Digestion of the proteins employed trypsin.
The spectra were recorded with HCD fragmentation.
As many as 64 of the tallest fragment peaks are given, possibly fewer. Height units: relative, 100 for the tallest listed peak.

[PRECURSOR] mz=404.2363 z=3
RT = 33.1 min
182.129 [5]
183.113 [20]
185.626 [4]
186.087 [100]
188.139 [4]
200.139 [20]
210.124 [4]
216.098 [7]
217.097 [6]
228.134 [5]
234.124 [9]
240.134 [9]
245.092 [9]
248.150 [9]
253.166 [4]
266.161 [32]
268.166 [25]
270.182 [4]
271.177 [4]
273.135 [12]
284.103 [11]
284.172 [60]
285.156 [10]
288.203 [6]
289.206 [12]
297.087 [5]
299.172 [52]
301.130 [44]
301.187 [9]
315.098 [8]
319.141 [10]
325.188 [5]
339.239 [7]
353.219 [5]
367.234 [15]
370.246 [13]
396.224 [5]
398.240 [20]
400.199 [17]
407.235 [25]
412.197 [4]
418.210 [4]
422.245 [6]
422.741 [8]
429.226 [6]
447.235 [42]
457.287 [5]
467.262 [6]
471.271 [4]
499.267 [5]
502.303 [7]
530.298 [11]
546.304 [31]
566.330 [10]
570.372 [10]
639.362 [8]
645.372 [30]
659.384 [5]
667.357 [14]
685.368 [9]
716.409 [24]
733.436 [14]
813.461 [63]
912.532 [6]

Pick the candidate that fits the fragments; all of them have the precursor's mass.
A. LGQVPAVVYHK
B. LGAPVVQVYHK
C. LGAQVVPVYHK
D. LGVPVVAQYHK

LGQVPAVVYHK (A).

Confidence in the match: 0.99
Labelled peaks:
y2-H2O+	266.161
int(VPA)	268.166
int(AVV)	270.182
a3+	271.177
y2+	284.172
int(GQV)	285.156
b3+	299.172
int(QVP)	325.188
int(VPAV)	367.234
a4+	370.246
int(QVPA)	396.224
b4+	398.240
int(VYH)	400.199
y7++	407.235
y3-H2O+	429.226
y3+	447.235
int(VVYH)	499.267
int(PAVVY)	530.298
y4+	546.304
b6+	566.330
y5+	645.372
int(PAVVYH)	667.357
y6+	716.409
y7+	813.461
y8+	912.532